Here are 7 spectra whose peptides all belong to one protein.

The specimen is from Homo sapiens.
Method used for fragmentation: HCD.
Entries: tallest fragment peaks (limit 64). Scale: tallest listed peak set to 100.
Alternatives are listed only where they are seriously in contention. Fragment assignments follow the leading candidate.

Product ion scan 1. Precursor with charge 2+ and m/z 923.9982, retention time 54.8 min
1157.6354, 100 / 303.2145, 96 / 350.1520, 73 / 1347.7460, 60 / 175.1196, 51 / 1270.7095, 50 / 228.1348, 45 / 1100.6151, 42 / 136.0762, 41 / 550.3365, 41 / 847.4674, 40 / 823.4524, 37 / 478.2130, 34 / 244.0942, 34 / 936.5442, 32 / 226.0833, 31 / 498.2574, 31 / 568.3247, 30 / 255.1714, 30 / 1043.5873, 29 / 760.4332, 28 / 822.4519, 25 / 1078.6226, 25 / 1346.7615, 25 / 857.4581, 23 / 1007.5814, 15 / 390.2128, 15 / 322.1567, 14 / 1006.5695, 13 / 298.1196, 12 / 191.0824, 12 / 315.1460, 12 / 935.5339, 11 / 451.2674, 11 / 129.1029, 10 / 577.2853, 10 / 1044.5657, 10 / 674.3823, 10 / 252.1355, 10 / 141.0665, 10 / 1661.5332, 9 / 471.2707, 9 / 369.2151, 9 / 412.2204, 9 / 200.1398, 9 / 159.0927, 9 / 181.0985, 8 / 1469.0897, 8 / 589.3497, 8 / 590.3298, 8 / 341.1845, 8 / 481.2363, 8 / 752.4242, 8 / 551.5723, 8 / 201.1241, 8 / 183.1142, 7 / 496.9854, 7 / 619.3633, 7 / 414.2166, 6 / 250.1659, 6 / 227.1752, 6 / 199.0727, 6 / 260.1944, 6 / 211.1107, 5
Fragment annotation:
mz,ion
136.0762,immonium Y
159.0927,immonium W
175.1196,y1
228.1348,int(LGG)
322.1567,a2
341.1845,int(GPVS)
350.1520,b2
390.2128,y4
414.2166,int(WQV)
478.2130,b3
577.2853,b4
590.3298,y6
760.4332,y8
847.4674,y9
1043.5873,y11
1100.6151,y12
1157.6354,y13
1270.7095,y14
Top hit: YWQVLGGPVSGLSIGTGR
Confidence in the match: 0.99
Could also be: -

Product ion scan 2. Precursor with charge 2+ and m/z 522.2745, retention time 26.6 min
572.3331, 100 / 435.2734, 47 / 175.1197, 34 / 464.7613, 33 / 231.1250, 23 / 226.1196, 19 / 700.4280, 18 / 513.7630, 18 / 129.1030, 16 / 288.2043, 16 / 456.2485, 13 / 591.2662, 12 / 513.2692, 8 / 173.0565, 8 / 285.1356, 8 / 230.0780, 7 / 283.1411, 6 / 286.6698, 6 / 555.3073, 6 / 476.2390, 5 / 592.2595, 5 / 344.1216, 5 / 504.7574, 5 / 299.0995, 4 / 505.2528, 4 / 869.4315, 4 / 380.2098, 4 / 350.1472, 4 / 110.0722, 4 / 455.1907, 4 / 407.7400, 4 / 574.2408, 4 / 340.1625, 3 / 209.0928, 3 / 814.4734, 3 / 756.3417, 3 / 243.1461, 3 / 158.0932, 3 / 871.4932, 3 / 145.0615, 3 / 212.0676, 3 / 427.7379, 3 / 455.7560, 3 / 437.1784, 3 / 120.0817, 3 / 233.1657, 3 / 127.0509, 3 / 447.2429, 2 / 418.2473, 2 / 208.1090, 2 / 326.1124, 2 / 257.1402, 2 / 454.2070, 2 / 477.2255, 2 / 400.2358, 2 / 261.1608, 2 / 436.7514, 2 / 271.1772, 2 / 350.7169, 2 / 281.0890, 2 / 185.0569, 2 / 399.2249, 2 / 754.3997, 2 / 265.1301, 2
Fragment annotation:
mz,ion
110.0722,immonium H
120.0817,immonium F
145.0615,a2
158.0932,y1-17
173.0565,b2
175.1197,y1
212.0676,b3-18
230.0780,b3
233.1657,int(FL-28)
243.1461,int(NK)
257.1402,int(HF-28)
261.1608,int(FL)
271.1772,y2-17
285.1356,int(HF)
286.6698,y4(2+)
288.2043,y2
326.1124,b4-18
344.1216,b4
350.7169,y5(2+)
399.2249,y6-17(2+)
407.7400,y6(2+)
418.2473,y3-17
427.7379,y7-17(2+)
435.2734,y3
454.2070,b5-18
455.1907,b5-17
456.2485,y8-17(2+)
464.7613,y8(2+)
513.2692,prec-18(2+)
513.7630,prec-17(2+)
555.3073,y4-17
572.3331,y4
591.2662,b6-18
700.4280,y5
756.3417,b7
814.4734,y6
869.4315,b8
871.4932,y7
Top hit: DGGNKHFLR
Confidence in the match: 0.99
Could also be: -

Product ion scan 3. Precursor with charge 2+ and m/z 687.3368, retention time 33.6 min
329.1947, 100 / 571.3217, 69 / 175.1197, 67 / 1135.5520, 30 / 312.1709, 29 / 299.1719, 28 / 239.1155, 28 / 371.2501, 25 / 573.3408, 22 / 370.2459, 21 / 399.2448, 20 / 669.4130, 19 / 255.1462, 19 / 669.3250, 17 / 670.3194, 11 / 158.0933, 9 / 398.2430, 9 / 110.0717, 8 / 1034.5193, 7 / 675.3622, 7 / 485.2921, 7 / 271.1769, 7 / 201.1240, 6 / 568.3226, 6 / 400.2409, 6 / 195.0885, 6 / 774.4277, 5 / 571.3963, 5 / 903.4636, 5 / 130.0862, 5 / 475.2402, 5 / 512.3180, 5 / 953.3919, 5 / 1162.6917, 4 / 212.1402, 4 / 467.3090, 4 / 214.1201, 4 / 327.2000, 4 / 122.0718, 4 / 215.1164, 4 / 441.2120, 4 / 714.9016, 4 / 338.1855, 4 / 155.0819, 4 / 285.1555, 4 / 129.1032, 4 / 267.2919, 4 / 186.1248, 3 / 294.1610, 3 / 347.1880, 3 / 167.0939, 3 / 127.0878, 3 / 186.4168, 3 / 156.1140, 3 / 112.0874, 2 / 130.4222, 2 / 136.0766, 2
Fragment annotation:
mz,ion
110.0717,immonium H
112.0874,immonium R-17
136.0766,immonium Y
158.0933,y1-17
175.1197,y1
239.1155,b2
312.1709,a3
338.1855,y5(2+)
441.2120,b8-18(2+)
475.2402,y3
675.3622,y5
774.4277,y6
903.4636,y7
1034.5193,y8
1135.5520,y9
Top hit: THTMEVTVYHR
Confidence in the match: 0.98
Could also be: -

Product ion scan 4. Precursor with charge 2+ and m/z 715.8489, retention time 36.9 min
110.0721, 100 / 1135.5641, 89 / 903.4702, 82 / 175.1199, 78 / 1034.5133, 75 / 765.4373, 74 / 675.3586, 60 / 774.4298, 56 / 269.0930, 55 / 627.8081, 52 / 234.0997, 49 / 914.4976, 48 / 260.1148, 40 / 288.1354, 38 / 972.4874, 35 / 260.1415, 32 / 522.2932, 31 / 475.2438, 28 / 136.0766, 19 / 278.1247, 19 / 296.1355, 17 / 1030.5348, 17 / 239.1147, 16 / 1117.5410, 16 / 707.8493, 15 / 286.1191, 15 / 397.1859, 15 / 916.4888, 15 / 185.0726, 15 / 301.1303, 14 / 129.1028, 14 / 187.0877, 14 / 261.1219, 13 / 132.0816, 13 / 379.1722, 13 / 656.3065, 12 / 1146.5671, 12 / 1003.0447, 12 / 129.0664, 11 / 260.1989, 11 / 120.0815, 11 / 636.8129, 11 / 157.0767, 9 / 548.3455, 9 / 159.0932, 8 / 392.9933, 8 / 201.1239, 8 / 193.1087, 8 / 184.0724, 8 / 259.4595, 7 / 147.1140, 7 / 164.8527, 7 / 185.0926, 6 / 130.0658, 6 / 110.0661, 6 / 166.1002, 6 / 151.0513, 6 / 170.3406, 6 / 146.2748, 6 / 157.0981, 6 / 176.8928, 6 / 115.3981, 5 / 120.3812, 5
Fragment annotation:
mz,ion
110.0721,immonium H
136.0766,immonium Y
175.1199,y1
201.1239,int(VT)
239.1147,int(TH)
278.1247,b3-18
296.1355,b3
301.1303,int(YH)
379.1722,b4-18
397.1859,b4
475.2438,y3
627.8081,y10-18(2+)
636.8129,y10(2+)
675.3586,y5
774.4298,y6
903.4702,y7
1034.5133,y8
1117.5410,y9-18
1135.5641,y9
Top hit: GTHTMEVTVYHR
Confidence in the match: 0.99
Could also be: -

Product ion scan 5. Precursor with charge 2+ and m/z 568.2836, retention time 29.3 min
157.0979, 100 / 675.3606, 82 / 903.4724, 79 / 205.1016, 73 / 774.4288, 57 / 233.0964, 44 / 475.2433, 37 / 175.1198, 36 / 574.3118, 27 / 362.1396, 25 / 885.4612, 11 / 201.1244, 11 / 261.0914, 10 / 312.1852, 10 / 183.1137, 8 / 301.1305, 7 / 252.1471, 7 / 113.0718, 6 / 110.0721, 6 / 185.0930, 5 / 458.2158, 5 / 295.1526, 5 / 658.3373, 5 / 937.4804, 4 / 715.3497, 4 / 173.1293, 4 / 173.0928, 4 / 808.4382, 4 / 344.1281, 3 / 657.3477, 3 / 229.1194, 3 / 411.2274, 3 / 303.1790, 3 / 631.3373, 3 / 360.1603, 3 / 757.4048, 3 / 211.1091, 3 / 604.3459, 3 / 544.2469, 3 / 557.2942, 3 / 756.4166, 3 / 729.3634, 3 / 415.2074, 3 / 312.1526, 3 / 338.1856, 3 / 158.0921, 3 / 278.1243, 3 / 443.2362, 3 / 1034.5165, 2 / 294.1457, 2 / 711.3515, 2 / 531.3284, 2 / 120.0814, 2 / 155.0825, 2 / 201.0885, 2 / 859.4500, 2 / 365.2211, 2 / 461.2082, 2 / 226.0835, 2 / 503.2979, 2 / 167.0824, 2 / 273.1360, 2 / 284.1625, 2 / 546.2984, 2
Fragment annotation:
mz,ion
110.0721,immonium H
158.0921,y1-17
173.1293,int(VT-28)
175.1198,y1
183.1137,int(VT-18)
201.1244,int(VT)
205.1016,a2
211.1091,int(EV-18)
229.1194,int(EV)
233.0964,b2
261.0914,int(ME)
273.1360,int(YH-28)
295.1526,y2-17
301.1305,int(YH)
338.1856,y5(2+)
344.1281,b3-18
360.1603,int(MEV)
362.1396,b3
443.2362,y7-18(2+)
458.2158,y3-17
461.2082,b4
475.2433,y3
544.2469,b5-18
574.3118,y4
657.3477,y5-18
658.3373,y5-17
675.3606,y5
756.4166,y6-18
757.4048,y6-17
774.4288,y6
885.4612,y7-18
903.4724,y7
1034.5165,y8
Top hit: TMEVTVYHR
Confidence in the match: 0.99
Could also be: -

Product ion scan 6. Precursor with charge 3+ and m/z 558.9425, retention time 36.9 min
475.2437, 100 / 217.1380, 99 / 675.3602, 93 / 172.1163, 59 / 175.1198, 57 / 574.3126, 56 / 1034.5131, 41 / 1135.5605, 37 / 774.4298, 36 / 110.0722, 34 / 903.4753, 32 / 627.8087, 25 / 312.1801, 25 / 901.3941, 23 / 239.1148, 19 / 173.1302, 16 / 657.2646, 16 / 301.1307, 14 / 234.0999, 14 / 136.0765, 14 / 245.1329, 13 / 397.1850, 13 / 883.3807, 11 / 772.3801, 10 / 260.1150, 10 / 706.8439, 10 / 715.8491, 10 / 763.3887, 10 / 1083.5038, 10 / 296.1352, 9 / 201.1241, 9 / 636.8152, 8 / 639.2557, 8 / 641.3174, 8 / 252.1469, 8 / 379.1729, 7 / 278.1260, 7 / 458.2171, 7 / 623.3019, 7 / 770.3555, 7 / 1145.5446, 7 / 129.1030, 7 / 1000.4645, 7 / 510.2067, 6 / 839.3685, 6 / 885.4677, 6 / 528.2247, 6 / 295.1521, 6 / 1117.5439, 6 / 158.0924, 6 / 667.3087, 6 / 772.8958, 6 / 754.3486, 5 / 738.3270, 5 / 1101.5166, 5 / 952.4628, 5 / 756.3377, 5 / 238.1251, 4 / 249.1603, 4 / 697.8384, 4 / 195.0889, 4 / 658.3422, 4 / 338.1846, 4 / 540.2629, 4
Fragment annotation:
mz,ion
110.0722,immonium H
136.0765,immonium Y
158.0924,y1-17
173.1302,int(VT-28)
175.1198,y1
201.1241,int(VT)
217.1380,a2
238.1251,y3(2+)
239.1148,int(TH)
245.1329,b2
278.1260,int(GTH-18)
295.1521,y2-17
296.1352,int(GTH)
301.1307,int(YH)
312.1801,y2
338.1846,y5(2+)
397.1850,int(GTHT)
458.2171,y3-17
475.2437,y3
540.2629,b5
574.3126,y4
623.3019,b6-18
627.8087,y10-18(2+)
636.8152,y10(2+)
641.3174,b6
675.3602,y5
706.8439,y12-18(2+)
715.8491,y12(2+)
754.3486,b7-18
763.3887,y13-18(2+)
774.4298,y6
883.3807,b8-18
885.4677,y7-18
901.3941,b8
903.4753,y7
1000.4645,b9
1034.5131,y8
1083.5038,b10-18
1101.5166,b10
1117.5439,y9-18
1135.5605,y9
Top hit: MLGTHTMEVTVYHR
Confidence in the match: 0.99
Could also be: -

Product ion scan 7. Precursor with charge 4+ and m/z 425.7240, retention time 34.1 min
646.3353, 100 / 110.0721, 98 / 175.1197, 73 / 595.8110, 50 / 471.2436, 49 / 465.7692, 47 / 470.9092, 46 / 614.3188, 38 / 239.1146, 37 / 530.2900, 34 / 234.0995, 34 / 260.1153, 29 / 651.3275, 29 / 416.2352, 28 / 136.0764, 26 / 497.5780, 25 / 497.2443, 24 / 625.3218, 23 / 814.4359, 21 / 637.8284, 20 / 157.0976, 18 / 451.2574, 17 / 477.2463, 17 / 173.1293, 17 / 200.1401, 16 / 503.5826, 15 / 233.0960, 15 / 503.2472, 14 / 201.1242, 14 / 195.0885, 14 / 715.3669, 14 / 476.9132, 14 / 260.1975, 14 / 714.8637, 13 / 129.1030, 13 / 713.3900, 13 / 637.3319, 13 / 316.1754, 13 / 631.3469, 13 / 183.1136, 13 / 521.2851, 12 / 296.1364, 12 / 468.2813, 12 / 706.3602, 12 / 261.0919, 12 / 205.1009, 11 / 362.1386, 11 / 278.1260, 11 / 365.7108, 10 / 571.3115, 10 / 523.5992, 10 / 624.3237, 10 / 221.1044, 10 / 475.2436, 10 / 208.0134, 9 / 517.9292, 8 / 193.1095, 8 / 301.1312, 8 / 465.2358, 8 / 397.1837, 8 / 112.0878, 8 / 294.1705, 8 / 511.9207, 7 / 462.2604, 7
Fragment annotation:
mz,ion
110.0721,immonium H
112.0878,immonium R-17
136.0764,immonium Y
173.1293,int(VT-28)
175.1197,y1
183.1136,int(VT-18)
201.1242,int(VT)
205.1009,int(TM-28)
221.1044,int(TH-18)
233.0960,int(TM)
239.1146,int(TH)
261.0919,int(ME)
278.1260,int(GTH-18)
294.1705,int(HR)
296.1364,int(GTH)
301.1312,int(YH)
316.1754,y4(2+)
362.1386,int(TME)
365.7108,y5(2+)
397.1837,int(GTHT)
416.2352,y6(2+)
451.2574,y3-17
465.7692,y7(2+)
468.2813,y3
476.9132,y11(3+)
477.2463,y11(3+) iso1
521.2851,y8-18(2+)
530.2900,y8(2+)
595.8110,y9(2+)
614.3188,y4-17
631.3469,y4
637.3319,y10-18(2+)
637.8284,y10-17(2+)
646.3353,y10(2+)
713.3900,y5-17
714.8637,y11(2+)
715.3669,y11(2+) iso1
814.4359,y6-17
Top hit: LGTHTMEVTVYHRR
Confidence in the match: 0.99
Could also be: -

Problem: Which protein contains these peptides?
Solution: Melanocyte protein PMEL (PMEL, P40967).

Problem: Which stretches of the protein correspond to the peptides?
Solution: YWQVLGGPVSGLSIGTGR (159-176), MLGTHTMEVTVYHR (178-191), LGTHTMEVTVYHRR (179-192), GTHTMEVTVYHR (180-191), THTMEVTVYHR (181-191), TMEVTVYHR (183-191), DGGNKHFLR (226-234).

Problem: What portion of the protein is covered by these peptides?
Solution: Of 661 residues, they cover 42 (6%).